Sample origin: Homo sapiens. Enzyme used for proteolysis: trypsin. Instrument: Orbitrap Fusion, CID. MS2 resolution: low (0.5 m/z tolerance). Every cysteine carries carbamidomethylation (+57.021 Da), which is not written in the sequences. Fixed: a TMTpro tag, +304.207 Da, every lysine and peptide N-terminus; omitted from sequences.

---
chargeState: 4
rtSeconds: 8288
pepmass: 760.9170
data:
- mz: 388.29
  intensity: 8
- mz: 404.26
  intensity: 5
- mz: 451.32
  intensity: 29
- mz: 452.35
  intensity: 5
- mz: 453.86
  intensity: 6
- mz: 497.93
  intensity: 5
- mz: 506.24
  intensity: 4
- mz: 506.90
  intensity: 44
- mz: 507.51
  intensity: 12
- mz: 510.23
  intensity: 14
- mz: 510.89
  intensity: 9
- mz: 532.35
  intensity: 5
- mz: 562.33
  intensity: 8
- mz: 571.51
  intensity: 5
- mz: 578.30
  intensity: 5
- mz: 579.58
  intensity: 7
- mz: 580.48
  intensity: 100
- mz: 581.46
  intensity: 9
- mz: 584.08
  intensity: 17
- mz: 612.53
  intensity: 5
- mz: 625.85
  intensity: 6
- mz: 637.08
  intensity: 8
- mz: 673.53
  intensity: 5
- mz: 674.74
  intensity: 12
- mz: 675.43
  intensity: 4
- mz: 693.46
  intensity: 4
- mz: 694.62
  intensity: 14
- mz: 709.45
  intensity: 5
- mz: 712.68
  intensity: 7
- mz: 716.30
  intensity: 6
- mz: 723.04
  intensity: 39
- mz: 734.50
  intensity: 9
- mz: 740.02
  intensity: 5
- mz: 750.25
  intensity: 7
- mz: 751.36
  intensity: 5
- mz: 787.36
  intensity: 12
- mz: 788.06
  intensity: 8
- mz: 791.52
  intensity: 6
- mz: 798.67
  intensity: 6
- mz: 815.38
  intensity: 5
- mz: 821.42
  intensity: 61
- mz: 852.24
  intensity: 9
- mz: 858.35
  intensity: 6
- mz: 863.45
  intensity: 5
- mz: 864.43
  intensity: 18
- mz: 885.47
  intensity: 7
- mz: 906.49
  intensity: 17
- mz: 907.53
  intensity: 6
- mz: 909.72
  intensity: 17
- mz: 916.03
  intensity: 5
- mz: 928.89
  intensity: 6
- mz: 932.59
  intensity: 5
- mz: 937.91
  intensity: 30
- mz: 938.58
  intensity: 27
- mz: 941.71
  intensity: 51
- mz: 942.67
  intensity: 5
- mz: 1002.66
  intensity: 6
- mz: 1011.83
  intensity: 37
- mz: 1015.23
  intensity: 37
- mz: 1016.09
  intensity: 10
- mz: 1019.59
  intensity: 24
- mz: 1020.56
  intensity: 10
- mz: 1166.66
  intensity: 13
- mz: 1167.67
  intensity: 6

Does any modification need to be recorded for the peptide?
No, there is none to report.

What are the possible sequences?
* VQSTADIFGDEEGDLFKEK	99%

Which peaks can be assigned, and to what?
b1 404.26, y1 451.32, y1 isotope 452.35, y3++ 506.90, b2 532.35, y2-H2O 562.33, y2 580.48, y2 isotope 581.46, b8++ 584.08, b9++ 612.53, y5++ 637.08, y12+++ 674.74, y6++ 694.62, y7++ 723.04, b11++ 734.50, b5 791.52, y9++ 852.24, b6 906.49, b6 isotope 907.53, y10++ 909.72, y11++ 937.91, b15++ 941.71, y12++ 1011.83, b16++ 1015.23, b7 1019.59, b7 isotope 1020.56, b8 1166.66, b8 isotope 1167.67

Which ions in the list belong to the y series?
y1, y2, y3, y5, y6, y7, y9, y10, y11 and y12.